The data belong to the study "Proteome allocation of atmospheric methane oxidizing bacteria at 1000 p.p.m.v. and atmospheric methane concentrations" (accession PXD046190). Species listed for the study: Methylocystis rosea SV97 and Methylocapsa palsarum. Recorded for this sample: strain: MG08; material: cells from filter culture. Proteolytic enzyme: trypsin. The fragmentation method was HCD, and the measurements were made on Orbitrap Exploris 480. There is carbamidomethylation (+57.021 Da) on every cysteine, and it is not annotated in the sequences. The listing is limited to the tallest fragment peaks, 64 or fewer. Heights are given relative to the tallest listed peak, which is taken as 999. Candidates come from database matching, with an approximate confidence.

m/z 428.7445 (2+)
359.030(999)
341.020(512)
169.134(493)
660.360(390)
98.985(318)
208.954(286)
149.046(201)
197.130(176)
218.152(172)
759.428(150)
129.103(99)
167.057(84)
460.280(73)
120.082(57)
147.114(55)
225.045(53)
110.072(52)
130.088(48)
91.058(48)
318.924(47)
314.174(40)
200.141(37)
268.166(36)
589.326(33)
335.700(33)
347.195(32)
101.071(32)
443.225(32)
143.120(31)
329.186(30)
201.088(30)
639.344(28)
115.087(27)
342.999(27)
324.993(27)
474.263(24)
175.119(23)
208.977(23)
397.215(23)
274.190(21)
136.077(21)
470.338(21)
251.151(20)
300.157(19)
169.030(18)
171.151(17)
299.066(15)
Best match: PVAELEAK [99%]
Calculated monoisotopic mass: 855.4702 Da
Intensity explained: 38%
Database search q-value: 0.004
Protein match: Acetyl-coenzyme A carboxylase carboxyl transferase subunit alpha (accA, A0A1I3ZPC7)
Location: 10-17
Neutral mass: 855.474 Da
Stretches of unproven order: none
Assignments: 147.114 y1, 218.152 y2, 347.195 y3, 460.280 y4, 589.326 y5, 660.360 y6, 759.428 y7, 197.130 b2, 268.166 b3, 397.215 b4, 639.344 b6, 129.103 y1-H2O, 130.088 y1-NH3, 200.141 y2-H2O, 329.186 y3-H2O, 169.134 a2, 300.157 internal VAE, 314.174 internal AEL